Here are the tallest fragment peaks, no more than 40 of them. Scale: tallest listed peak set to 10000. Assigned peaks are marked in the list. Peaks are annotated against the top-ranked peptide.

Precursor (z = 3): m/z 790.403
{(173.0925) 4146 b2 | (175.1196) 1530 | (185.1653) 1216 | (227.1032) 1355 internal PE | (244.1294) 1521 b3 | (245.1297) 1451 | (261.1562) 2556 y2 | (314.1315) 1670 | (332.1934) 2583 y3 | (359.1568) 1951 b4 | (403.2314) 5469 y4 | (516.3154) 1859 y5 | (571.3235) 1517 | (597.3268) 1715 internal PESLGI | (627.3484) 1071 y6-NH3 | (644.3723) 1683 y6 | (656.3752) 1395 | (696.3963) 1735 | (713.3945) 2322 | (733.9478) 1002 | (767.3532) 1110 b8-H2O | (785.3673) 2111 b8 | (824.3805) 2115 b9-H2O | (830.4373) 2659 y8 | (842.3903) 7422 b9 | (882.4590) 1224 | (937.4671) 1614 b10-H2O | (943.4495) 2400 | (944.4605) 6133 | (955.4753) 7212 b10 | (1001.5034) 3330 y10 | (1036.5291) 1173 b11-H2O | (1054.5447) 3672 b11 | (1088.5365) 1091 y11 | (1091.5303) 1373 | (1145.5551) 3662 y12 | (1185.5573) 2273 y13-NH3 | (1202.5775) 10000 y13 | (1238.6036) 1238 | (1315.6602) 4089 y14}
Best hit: TAADPESLGIVIGGSGNGEQIAANK [near certain]
Modified residues: none | Chemical formula: C99H165N29O38 | Intensity explained: 75% | Cleavages seen: 17 of 24 | Source protein: Ribose-5-phosphate isomerase B (rpiB2, A0ABY3Z6P0) | Protein positions: 54-78

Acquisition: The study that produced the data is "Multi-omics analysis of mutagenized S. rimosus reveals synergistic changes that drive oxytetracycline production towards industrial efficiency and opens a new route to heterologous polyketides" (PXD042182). organism=Streptomyces rimosus subsp. rimosus. The sample: material: cells. Digestion of the proteins employed trypsin. The data come from Q Exactive HF. Charge deconvolution was applied to those fragments whose charge was readable.